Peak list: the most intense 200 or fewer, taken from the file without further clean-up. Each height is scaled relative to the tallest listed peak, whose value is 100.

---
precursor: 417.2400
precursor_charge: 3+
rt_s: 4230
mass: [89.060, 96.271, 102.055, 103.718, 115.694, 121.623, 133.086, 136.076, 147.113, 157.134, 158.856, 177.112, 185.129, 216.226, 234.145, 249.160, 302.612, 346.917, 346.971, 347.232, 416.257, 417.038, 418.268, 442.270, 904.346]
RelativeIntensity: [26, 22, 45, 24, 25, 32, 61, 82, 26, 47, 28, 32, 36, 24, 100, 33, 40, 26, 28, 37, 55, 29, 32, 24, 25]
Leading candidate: ALYLEELALSK (fairly high, 90%)
Modifications: none | Molecular formula: C58H96N12O18 | Matched intensity: 40% | Bonds covered: 4 of 10 | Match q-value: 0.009 | Organism: Aspergillus brasiliensis
Peak labels: y(1) = 147.113; y(2) = 234.145; y(3) = 347.232; b(2) = 185.129; a(2) = 157.134; imm(E) = 102.055; imm(Y) = 136.076

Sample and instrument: The analysed material came from Aspergillus brasiliensis CBS 101740. Conditions of this sample: strain: CBS 101740; material: conidia; treatment: pulsed light; dose: 1.24 J/cm2. The digest was prepared with trypsin. Data acquired on Q Exactive HF.